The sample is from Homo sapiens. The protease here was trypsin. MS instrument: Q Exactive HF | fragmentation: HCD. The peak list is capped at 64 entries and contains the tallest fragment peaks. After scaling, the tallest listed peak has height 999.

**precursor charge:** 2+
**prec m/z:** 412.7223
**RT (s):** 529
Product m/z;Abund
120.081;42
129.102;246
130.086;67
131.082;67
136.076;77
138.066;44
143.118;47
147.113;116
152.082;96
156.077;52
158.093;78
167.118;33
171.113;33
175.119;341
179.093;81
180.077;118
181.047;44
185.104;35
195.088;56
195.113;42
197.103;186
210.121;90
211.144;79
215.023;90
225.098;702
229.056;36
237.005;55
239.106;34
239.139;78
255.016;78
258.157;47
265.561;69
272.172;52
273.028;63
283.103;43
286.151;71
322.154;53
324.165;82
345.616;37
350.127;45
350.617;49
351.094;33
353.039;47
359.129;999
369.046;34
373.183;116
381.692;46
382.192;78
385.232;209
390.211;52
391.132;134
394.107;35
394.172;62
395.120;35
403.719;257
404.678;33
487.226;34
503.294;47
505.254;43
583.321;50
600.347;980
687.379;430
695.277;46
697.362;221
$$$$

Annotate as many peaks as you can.
175.119 = y1, 390.211 = y3, 503.294 = y4, 600.347 = y5, 687.379 = y6, 225.098 = b2, 322.154 = b3, 158.093 = y1-NH3, 286.151 = y2-NH3, 373.183 = y3-NH3, 583.321 = y5-NH3, 197.103 = a2, 403.719 = precursor-H2O²⁺, 211.144 = internal-PL

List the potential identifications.
- HSPLSQR 99%

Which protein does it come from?
TANK-binding kinase 1-binding protein 1 (TBKBP1, A7MCY6), residues 334 to 340.

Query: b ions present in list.
b2 and b3.

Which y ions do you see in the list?
y1, y3, y4, y5 and y6.

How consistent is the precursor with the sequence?
The calculated m/z comes out at 412.7223, for an error of 0.0 ppm.